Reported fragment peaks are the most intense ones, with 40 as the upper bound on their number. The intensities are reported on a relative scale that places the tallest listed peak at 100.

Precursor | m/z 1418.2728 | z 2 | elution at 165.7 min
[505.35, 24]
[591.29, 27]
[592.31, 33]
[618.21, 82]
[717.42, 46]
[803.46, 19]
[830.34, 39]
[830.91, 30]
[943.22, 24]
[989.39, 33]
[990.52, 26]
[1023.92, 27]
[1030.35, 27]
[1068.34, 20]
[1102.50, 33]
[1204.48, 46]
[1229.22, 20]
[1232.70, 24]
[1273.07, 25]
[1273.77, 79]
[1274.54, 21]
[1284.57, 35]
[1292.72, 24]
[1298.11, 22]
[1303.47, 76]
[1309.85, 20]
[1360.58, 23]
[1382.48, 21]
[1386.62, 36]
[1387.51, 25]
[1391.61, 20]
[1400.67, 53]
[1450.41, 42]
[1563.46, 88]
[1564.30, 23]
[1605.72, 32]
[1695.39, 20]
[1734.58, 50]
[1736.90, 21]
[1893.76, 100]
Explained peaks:
591.29 → y4
803.46 → y6
989.39 → y8
1102.50 → y9
618.21 → b4
717.42 → b5
830.34 → b6
943.22 → b7
1030.35 → b8
1273.77 → b11
1386.62 → b12
990.52 → y8 M+1
1387.51 → b12 M+1
Assignment: [TMT6plex]-ESGDVLLSGADIFAELGEVISGAK[TMT6plex], probable, 90%
Chemical formula: C120[13C]8H209N27[15N]2O42
Monoisotopic mass: 2834.5319 Da
Error: -0.3 ppm
Share of listed intensity explained: 35%
Protein's organism: Mus musculus
Neutral mass: 2834.531 Da

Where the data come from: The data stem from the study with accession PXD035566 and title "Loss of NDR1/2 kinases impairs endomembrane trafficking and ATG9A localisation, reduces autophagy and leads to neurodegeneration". The sample comes from Mus musculus. The sample: strain: C57BL/6J background; material: hippocampus; time: postnatal day 20; extract: total proteome (phospho-enrichment flow-through), high-pH reversed-phase fraction; tmt mix: 5 control and 5 Ndr1/2 double knockout hippocampi; fraction: high-pH fraction 4. Proteolytic enzyme: trypsin. Peptides were fragmented with CID and the spectra were recorded on Orbitrap Eclipse. Fragments were measured at unit resolution, so match them within 0.5 m/z.